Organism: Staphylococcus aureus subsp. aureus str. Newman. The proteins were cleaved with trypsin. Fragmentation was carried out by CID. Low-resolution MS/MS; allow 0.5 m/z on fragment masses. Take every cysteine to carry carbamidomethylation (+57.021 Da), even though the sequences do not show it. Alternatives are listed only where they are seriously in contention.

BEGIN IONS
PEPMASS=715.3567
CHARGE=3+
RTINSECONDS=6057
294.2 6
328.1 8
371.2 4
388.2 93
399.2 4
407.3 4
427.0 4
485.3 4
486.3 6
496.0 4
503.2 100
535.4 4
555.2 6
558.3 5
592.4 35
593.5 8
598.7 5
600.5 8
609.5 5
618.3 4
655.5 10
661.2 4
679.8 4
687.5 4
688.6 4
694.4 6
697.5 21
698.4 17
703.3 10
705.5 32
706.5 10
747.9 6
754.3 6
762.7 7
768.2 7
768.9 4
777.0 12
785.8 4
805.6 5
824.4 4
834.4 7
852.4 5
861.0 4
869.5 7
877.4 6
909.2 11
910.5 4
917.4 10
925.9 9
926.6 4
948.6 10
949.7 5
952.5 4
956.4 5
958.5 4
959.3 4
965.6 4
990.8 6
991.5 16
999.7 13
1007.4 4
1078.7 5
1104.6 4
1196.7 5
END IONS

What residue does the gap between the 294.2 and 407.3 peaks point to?
Subtraction gives 113.1, which matches the residue mass of leucine or isoleucine (L/I) (113.1).

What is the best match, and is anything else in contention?
1. FYGYHGALSAENEIGQIFK - 0.99

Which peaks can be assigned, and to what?
294.2 y2, 407.3 y3, 503.2 a4, 535.4 y4, 592.4 y5, 593.5 y5 isotope, 618.3 y11++, 655.5 b12++, 697.5 a6, 705.5 y6, 706.5 y6 isotope, 777.0 b14++, 805.6 b15++, 834.4 y7, 869.5 b16++, 925.9 b17++, 948.6 y8, 949.7 y8 isotope, 999.7 b18++, 1196.7 b11

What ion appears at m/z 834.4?
m/z 834.4 corresponds to y7, i.e. the last 7 residues (EIGQIFK), charge 1+.

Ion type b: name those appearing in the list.
b11, b12, b14, b15, b16, b17 and b18.

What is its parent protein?
Dihydroneopterin aldolase (folB, P56740), residues 12 to 30.

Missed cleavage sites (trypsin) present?
No, none.